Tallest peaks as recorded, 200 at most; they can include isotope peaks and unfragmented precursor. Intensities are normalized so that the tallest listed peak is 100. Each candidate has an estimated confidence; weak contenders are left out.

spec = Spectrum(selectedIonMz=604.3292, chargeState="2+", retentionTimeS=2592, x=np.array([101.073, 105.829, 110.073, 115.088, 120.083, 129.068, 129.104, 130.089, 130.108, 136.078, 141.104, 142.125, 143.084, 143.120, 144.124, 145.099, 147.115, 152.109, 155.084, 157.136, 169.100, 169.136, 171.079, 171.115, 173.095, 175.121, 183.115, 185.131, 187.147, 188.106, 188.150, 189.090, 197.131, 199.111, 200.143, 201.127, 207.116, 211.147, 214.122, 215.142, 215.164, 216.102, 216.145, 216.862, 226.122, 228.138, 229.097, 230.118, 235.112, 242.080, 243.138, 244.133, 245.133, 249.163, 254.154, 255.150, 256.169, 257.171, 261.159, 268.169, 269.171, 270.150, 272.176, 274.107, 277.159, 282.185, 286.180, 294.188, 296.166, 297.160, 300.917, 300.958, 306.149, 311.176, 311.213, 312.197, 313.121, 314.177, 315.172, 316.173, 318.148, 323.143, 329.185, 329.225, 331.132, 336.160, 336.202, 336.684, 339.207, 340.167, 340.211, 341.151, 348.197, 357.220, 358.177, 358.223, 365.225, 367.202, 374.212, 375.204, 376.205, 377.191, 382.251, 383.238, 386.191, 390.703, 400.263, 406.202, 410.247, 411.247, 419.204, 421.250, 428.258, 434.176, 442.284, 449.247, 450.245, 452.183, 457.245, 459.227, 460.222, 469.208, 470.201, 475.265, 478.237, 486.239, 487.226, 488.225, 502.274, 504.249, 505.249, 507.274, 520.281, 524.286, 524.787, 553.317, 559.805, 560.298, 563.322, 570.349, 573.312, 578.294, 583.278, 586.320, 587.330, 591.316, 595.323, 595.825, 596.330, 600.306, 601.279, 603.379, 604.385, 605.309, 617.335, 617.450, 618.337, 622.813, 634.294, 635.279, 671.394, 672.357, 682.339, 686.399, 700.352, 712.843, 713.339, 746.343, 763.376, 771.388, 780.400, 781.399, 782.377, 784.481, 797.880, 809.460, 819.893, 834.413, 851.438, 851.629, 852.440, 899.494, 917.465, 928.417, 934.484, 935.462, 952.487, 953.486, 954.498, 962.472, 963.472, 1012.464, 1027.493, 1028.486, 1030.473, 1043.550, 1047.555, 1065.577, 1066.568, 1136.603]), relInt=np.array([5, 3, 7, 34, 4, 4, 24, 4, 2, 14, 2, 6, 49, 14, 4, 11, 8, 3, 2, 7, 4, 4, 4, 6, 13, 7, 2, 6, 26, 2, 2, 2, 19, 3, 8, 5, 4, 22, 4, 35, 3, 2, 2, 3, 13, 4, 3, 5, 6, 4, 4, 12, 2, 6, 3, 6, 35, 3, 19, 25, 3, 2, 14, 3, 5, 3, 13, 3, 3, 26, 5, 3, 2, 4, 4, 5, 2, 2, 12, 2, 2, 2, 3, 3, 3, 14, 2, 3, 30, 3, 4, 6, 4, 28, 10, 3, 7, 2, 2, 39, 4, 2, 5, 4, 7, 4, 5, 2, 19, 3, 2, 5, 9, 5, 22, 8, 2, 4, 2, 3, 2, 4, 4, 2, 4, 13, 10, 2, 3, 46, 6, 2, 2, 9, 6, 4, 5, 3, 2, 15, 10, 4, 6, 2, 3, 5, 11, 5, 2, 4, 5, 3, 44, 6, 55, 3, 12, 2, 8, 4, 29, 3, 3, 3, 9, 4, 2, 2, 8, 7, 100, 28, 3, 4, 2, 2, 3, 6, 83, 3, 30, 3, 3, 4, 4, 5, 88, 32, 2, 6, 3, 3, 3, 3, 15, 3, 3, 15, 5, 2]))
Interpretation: AALTAYIENNK
How sure: firm
Intensity explained: 66%; Cleavages seen: 10 of 10; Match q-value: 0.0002; Protein's organism: Brochothrix thermosphacta; Precursor neutral mass: 1206.644 Da
Assignments:
mz,ion
115.088,a2
129.104,y1-H2O
130.089,y1-NH3
130.108,y1-H2O M+1
136.078,Y immonium
143.084,b2
145.099,int. TA-CO
147.115,y1
155.084,int. TA-H2O
157.136,int. AL-CO
173.095,int. TA
185.131,int. AL
187.147,int. LT-CO
188.150,int. LT-CO M+1
197.131,int. LT-H2O
207.116,int. AY-CO
215.142,int. LT
216.145,int. LT M+1
229.097,int. NN
235.112,int. AY
243.138,int. IE
244.133,y2-NH3
249.163,int. YI-CO
256.169,b3
257.171,b3 M+1
261.159,y2
268.169,int. ALT-H2O
269.171,int. ALT-H2O M+1
277.159,int. YI
286.180,int. ALT
318.148,int. TAY-H2O
329.225,a4
336.160,int. TAY
339.207,b4-H2O
340.211,b4-H2O M+1
348.197,int. AYI
357.220,b4
358.177,y3-NH3
358.223,b4 M+1
375.204,y3
376.205,y3 M+1
390.703,y6++
400.263,a5
406.202,int. YIE
410.247,b5-H2O
411.247,b5-H2O M+1
428.258,b5
449.247,int. LTAY
486.239,y4-H2O
487.226,y4-NH3
488.225,y4-NH3 M+1
504.249,y4
505.249,y4 M+1
524.286,y9-H2O++
524.787,y9-H2O++ M+1
559.805,y10-H2O++
560.298,y10-NH3++
573.312,b6-H2O
595.323,prec-H2O++
595.825,prec-H2O++ M+1
596.330,prec-H2O++ M+2
600.306,y5-NH3
617.335,y5
618.337,y5 M+1
686.399,b7-H2O
763.376,y6-NH3
780.400,y6
781.399,y6 M+1
834.413,y7-NH3
851.438,y7
852.440,y7 M+1
934.484,y8-H2O
935.462,y8-NH3
952.487,y8
953.486,y8 M+1
954.498,y8 M+2
1047.555,y9-H2O
1065.577,y9
1136.603,y10
Further peaks fit a co-eluting peptide: TFHTGGVAGSDITQGLPR (3+, m/z 605.32): y1 175.121, y2 272.176, b3 386.191, y4 442.284, b6 601.279, y6 671.394, b7 700.352, b8 771.388, y7 784.481, b11 1030.473

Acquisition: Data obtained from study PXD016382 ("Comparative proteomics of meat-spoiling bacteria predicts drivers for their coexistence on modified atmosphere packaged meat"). Sample conditions: material: bacterial cells; medium: meat simulation medium; time: exponential growth phase. Digest: trypsin. Tandem mass spectra were obtained on Q Exactive HF-X by means of HCD fragmentation.